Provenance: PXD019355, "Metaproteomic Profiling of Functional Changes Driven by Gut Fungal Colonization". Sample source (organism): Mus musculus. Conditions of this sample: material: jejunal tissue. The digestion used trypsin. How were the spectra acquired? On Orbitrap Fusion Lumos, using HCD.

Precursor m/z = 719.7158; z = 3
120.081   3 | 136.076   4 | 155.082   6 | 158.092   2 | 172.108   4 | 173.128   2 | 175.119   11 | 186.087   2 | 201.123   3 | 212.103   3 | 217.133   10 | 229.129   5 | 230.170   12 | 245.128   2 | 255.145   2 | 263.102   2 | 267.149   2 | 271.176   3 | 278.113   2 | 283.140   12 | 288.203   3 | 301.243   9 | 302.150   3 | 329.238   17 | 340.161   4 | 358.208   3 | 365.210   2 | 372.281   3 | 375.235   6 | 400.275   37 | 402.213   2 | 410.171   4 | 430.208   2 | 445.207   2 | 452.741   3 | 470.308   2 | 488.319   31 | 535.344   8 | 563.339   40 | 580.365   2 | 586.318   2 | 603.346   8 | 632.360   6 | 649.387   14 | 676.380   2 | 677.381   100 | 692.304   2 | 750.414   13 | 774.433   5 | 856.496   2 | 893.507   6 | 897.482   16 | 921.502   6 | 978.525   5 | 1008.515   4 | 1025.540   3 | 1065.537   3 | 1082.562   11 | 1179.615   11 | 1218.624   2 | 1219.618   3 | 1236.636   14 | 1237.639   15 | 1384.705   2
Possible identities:
- [+229.1629]-VAYNPFGPGQFFDLSIR | firm
Formula: C100[13C]4H150N23[15N]O26 | Theoretical neutral mass: 2156.1258 Da | Intensity explained: 93% | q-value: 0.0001 | Precursor neutral mass: 2156.126 Da | Order not fixed by the main ion series: none
Fragment annotation:
- imm. F, 120.08
- imm. Y, 136.08
- int GP, 155.08
- y1-17, 158.09
- int LS-28, 173.13
- y1, 175.12
- int GQ, 186.09
- int LS, 201.12
- int NP, 212.10
- int PF-28, 217.13
- tag ion, 230.17
- int PF, 245.13
- int FD, 263.10
- y2-17, 271.18
- int YN, 278.11
- int PGQ, 283.14
- y2, 288.20
- a1, 301.24
- int PFG, 302.15
- b1, 329.24
- int GPGQ, 340.16
- y3-17, 358.21
- a2, 372.28
- y3, 375.24
- b2, 400.28
- int FFD, 410.17
- int PGQF, 430.21
- y4-18, 470.31
- y4, 488.32
- a3, 535.34
- b3, 563.34
- y5-17, 586.32
- y5, 603.35
- a4, 649.39
- b4, 677.38
- int PGQFFD, 692.30
- y6, 750.41
- b5, 774.43
- a6, 893.51
- y7, 897.48
- b6, 921.50
- b7, 978.53
- y8-17, 1008.52
- y8, 1025.54
- y9-17, 1065.54
- y9, 1082.56
- y10, 1179.62
- y11-18, 1218.62
- y11-17, 1219.62
- y11, 1236.64
- y11 M+1, 1237.64